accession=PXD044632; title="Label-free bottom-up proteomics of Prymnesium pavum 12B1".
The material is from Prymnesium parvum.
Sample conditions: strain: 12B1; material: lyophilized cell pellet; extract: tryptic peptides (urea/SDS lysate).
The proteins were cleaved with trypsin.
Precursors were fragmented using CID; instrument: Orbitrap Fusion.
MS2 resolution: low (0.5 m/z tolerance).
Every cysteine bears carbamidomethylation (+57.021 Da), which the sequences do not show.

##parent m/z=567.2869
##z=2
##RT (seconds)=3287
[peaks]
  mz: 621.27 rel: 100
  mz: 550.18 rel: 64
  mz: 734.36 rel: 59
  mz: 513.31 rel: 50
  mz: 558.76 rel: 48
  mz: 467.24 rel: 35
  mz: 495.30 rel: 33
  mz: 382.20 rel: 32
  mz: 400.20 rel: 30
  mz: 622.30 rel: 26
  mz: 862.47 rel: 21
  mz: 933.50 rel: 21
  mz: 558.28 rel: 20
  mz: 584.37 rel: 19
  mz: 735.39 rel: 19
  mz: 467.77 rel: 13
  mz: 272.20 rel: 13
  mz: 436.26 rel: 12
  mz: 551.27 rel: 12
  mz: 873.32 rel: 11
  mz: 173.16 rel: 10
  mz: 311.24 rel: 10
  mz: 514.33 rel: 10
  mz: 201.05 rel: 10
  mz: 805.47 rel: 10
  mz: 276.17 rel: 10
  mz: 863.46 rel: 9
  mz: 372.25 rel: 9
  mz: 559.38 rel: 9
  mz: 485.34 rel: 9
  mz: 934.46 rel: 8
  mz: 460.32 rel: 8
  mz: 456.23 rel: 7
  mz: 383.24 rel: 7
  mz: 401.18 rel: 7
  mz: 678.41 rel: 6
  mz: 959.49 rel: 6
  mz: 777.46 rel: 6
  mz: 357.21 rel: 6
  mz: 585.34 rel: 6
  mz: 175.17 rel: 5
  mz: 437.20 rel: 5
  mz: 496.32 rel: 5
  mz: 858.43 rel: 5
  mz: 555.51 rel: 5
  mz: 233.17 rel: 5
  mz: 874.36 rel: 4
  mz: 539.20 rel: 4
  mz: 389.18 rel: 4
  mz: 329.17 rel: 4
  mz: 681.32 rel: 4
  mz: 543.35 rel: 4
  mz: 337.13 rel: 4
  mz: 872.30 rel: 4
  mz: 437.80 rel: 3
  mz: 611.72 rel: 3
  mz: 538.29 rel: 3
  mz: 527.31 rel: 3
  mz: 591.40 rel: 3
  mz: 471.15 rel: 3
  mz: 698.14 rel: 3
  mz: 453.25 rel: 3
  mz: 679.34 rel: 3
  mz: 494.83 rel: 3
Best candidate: SLAGAIANCTR
Assignment confidence: 0.99
PTMs: only the fixed ones
Elemental formula: C45H80N16O16S
Theoretical neutral mass: 1132.5659 Da
Backbone bonds with an ion: 9 of 10
Organism: Prymnesium parvum
Peak annotations: a2 (173.16); y1 (175.17); b2 (201.05); b3 (272.20); y2 (276.17); b4-H2O or y5^2 (311.24); b4 (329.17); a5 (372.25); b5-H2O (382.20); b5-H2O 13C (383.24); b5 (400.20); b5 13C (401.18); y3 (436.26); y9^2 (467.24); a6 (485.34); b6-H2O (495.30); b6-H2O 13C (496.32); b6 (513.31); b6 13C (514.33); y4 (550.18); y4 13C (551.27); parent-H2O^2 (558.76); b7 (584.37); b7 13C (585.34); y5 (621.27); y5 13C (622.30); b8-NH3 (681.32); y6 (734.36); y6 13C (735.39); y7 (805.47); b9 (858.43); y8 (862.47); y8 13C (863.46); y9 (933.50); y9 13C (934.46); b10 (959.49)